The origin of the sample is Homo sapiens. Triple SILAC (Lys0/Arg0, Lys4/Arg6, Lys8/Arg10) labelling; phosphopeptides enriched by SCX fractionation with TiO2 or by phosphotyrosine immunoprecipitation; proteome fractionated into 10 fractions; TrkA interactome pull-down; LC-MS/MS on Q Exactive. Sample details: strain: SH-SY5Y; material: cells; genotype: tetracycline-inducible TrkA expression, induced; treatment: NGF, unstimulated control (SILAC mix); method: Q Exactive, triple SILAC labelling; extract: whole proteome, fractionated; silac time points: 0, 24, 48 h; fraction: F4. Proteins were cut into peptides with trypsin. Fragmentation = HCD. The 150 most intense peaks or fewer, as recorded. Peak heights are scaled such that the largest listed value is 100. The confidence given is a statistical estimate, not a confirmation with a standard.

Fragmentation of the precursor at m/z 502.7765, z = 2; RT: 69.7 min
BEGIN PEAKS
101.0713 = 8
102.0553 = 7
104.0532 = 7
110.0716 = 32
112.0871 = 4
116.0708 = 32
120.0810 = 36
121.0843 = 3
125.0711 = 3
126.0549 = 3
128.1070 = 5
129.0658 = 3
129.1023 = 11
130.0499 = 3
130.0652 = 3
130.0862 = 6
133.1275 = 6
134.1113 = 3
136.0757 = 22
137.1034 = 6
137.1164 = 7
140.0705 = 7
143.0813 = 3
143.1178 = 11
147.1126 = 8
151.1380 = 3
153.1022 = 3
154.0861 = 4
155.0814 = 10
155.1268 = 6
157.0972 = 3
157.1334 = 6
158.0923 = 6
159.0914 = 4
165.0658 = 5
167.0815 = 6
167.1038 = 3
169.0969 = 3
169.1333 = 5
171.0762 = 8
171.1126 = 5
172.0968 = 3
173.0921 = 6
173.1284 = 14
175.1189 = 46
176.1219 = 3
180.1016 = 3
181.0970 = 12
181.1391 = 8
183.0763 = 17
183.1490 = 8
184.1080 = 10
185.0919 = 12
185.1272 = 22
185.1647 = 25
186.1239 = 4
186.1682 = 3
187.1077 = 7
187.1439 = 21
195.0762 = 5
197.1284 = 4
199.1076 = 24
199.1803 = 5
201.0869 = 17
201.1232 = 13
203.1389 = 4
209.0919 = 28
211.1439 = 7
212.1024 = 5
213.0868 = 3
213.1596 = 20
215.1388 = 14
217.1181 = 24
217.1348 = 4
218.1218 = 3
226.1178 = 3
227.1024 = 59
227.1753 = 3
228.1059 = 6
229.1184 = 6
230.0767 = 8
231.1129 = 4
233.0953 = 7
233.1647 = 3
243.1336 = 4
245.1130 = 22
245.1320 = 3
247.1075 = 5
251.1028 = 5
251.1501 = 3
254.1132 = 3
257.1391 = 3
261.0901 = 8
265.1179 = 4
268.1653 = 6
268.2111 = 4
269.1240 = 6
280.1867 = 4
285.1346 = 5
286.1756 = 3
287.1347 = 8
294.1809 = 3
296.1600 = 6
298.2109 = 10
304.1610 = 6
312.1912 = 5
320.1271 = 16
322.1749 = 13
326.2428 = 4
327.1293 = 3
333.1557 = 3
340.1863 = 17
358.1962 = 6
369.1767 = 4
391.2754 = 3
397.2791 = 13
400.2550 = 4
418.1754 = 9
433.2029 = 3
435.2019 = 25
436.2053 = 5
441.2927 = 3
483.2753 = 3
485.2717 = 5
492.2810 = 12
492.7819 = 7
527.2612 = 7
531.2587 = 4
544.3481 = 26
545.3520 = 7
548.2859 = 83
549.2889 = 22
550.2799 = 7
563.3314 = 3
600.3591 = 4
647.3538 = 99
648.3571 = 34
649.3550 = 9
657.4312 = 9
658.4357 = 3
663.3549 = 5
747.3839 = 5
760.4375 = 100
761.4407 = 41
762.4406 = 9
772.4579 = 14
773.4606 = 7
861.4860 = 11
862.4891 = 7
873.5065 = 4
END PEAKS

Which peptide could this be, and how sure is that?
(ac)-TTLVIMER - very high, 99%

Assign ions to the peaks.
y(1): 175.1189
y(2): 304.1610
y(3): 435.2019
y(4): 548.2859
y(5): 647.3538
y(6): 760.4375
y(7): 861.4860
b(2): 245.1130
b(3): 358.1962
y(1)-NH3: 158.0923
y(2)-NH3: 287.1347
y(3)-NH3: 418.1754
y(4)-NH3: 531.2587
b(2)-H2O: 227.1024
b(3)-H2O: 340.1863
a(1): 116.0708
a(2): 217.1181
int LV-CO: 185.1647
int TL-CO: 187.1439
int TL-H2O: 197.1284
int LV: 213.1596
int TL: 215.1388
int IM-CO: 217.1348
int ME-CO: 233.0953
int IM: 245.1320
int ME: 261.0901
int LVI: 326.2428
imm(E): 102.0553
imm(M): 104.0532
imm(R-NH3): 112.0871
y(1) iso1: 176.1219
int LV-CO iso1: 186.1682
a(2) iso1: 218.1218
b(2)-H2O iso1: 228.1059
y(3) iso1: 436.2053
y(4) iso1: 549.2889
y(5) iso1: 648.3571
y(5) iso2: 649.3550
y(6) iso1: 761.4407
y(6) iso2: 762.4406
y(7) iso1: 862.4891

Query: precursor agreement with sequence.
m/z calculated: 502.7759. Resulting error: +1.2 ppm.